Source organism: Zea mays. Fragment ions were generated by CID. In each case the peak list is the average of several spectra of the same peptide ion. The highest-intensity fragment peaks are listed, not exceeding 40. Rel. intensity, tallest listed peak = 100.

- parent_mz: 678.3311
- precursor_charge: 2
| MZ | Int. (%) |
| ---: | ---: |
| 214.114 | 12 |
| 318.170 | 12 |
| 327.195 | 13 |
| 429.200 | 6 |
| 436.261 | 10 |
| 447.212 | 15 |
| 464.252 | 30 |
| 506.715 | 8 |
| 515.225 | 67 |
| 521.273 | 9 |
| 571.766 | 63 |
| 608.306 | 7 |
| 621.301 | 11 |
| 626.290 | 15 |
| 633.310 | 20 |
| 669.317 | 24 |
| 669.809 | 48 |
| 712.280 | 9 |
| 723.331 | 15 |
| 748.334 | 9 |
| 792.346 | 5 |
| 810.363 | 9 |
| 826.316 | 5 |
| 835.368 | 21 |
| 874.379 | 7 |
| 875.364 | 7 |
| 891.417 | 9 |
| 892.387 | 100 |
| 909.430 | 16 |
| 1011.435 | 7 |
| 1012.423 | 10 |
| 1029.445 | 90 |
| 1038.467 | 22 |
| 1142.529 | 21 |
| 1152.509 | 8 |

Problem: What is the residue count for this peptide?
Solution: It contains 13 residues.

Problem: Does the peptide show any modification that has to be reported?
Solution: Nope.

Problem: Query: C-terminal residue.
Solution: The residue is lysine (K).

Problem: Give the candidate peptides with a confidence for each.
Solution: NVIHGSDSVENGK
Confidence in the match: secure

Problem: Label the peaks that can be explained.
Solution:
y9: 892.387
y10: 1029.445
y10++: 515.225
y11++: 571.766
parent-NH3++: 669.809
b4: 464.252
parent-H2O++: 669.317
b10: 1038.467
y11: 1142.529
y8: 835.368
y6: 633.310
b9: 909.430
y4: 447.212
b7: 723.331
b3: 327.195
y3: 318.170
b2: 214.114
y12++: 621.301
a4: 436.261
y10-NH3: 1012.423
b5: 521.273
b8: 810.363
b9-H2O: 891.417
y7: 748.334
b11: 1152.509
y10-NH3++: 506.715
y10-H2O: 1011.435
b6: 608.306
y9-H2O: 874.379
y9-NH3: 875.364
y4-H2O: 429.200
b8-H2O: 792.346

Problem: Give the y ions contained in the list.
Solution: y3, y4, y6, y7, y8, y9, y10, y11 and y12.

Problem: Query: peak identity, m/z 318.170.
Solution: The ion observed at m/z 318.170 is y3. It represents the last 3 residues (NGK), charge 1+.